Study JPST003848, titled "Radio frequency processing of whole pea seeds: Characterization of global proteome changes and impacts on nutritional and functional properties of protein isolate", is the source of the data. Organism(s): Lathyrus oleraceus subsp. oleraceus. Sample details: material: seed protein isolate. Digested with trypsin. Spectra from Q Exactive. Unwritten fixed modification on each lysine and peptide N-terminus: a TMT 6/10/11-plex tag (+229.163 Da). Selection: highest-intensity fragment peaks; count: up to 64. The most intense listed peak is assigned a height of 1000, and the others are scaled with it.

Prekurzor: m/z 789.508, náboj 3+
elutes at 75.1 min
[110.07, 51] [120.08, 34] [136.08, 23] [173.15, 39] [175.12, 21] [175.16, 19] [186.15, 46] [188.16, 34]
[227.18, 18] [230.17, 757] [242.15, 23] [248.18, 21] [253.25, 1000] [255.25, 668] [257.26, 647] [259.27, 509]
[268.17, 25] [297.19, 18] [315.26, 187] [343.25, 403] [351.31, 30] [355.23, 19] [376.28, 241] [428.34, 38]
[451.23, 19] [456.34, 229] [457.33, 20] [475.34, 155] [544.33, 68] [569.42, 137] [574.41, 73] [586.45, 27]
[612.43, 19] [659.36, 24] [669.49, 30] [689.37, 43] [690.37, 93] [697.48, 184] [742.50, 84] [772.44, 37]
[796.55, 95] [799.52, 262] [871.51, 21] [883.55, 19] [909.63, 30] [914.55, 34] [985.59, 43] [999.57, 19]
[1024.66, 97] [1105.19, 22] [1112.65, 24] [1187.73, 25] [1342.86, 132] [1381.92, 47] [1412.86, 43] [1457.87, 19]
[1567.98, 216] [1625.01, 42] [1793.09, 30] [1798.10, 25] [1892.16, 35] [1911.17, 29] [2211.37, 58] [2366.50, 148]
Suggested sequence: LILQVIDKADGPAVVK
Posterior probability: 99%
Close rivals: n/a
PTMs: only the fixed ones
Matched intensity: 52%
Backbone bonds with an ion: 14 of 15
Source protein: Bet v I/Major latex protein domain-containing protein (KIW84_044613, A0A9D5AQL9)
Organism: Pisum sativum
Order taken from the database: P12-A13
Annotated peaks: 230.17 tag ion, 268.17 int(PAV), 315.26 a1+, 343.25 b1+, 355.23 int(ILQ), 376.28 y1+, 428.34 a2+, 456.34 b2+, 475.34 y2+, 544.33 int(DKA), 569.42 b3+, 574.41 y3+, 659.36 int(DKAD), 669.49 a4+, 697.48 b4+, 742.50 y5+, 796.55 b5+, 799.52 y6+, 909.63 b6+, 914.55 y7+, 985.59 y8+, 1024.66 b7+, 1342.86 y9+, 1381.92 b8+, 1457.87 y10+, 1567.98 b10+, 1625.01 b11+, 1793.09 b13+, 1798.10 y13+, 1892.16 b14+, 1911.17 y14+, 2366.50 precursor+